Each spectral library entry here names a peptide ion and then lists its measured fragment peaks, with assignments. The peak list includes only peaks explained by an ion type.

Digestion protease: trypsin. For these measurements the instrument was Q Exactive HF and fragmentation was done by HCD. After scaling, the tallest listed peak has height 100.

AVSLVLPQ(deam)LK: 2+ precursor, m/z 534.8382
84.082 [9%] (immonium K-NH3)
86.097 [30%] (immonium L/I)
129.103 [9%] (y1-H2O+)
130.086 [2%] (y1-NH3+)
143.118 [100%] (a2+)
147.113 [8%] (y1+)
171.113 [39%] (b2+)
173.129 [35%] (internal SL-CO)
185.166 [6%] (internal LV-CO)
201.124 [24%] (internal SL)
213.161 [2%] (internal LV)
227.103 [18%] (internal PQ(deam))
240.134 [21%] (b3-H2O+)
242.186 [3%] (y2-H2O+)
258.146 [16%] (b3+)
260.198 [25%] (y2+)
300.192 [23%] (y5++)
340.187 [21%] (internal LPQ(deam))
343.235 [3%] (a4+)
353.219 [9%] (b4-H2O+)
371.228 [7%] (b4+)
452.287 [2%] (b5-H2O+)
468.286 [3%] (y4-H2O+)
486.294 [74%] (y4+)
599.379 [25%] (y5+)
698.450 [22%] (y6+)
811.528 [3%] (y7+)
898.565 [19%] (y8+)
Confidence: very high